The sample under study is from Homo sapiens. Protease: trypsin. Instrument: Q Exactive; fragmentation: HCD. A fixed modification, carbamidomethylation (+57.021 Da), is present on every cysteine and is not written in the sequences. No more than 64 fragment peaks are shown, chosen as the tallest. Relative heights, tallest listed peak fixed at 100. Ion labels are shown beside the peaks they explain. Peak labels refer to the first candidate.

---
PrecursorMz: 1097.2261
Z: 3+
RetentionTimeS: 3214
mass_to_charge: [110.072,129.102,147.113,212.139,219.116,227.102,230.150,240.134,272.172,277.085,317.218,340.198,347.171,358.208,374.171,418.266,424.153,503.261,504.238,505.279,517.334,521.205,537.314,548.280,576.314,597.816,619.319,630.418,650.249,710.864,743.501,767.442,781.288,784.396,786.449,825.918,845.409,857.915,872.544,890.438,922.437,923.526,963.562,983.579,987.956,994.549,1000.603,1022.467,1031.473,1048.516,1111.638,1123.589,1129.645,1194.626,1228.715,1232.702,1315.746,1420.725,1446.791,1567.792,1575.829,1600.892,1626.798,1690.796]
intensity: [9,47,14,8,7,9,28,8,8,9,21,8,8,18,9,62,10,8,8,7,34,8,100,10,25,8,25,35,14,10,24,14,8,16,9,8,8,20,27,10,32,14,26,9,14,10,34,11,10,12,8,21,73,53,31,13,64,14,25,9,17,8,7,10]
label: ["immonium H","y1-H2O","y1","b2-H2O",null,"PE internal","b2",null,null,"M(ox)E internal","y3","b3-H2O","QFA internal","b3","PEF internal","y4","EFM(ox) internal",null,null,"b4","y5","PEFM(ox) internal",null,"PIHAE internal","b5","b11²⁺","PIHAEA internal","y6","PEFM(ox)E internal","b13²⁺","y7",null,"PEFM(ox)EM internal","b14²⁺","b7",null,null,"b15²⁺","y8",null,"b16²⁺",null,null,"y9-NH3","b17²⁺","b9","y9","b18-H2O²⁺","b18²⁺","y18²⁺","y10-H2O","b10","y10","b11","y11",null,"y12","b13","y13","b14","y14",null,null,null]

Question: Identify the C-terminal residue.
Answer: Lysine (K)

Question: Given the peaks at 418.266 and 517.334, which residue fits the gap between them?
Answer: The distance between the peaks is 99.068, which fits the residue mass of valine (V), 99.068.

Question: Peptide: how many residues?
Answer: Peptide length = 29 residues.

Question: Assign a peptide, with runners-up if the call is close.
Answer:
- TKQFAPIHAEAPEFM(ox)EMSVEQEILVTGIK (99%)

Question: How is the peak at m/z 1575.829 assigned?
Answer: The signal at m/z 1575.829 corresponds to y14, namely the last 14 residues (EMSVEQEILVTGIK), charge 1+.